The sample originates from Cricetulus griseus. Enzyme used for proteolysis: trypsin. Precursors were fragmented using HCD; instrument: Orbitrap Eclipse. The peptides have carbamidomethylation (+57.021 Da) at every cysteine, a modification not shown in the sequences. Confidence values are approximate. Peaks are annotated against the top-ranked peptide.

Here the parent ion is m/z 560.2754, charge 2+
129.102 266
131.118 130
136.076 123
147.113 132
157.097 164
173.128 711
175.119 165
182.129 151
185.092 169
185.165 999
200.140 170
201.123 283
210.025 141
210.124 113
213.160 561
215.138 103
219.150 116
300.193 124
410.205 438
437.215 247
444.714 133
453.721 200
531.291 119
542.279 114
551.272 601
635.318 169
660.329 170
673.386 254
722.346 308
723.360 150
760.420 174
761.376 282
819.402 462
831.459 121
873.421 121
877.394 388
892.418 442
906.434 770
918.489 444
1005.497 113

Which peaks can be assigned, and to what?
175.119,y1
200.140,a2
210.124,b2-H2O
531.291,y4
551.272,prec-H2O++
660.329,y5
761.376,y6
892.418,y7

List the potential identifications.
QVMTEELNR (confidence 99%)

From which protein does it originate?
Kinesin-like protein (Kif23, G3H3R6), residues 524 to 532.

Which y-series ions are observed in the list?
y1, y4, y5, y6 and y7.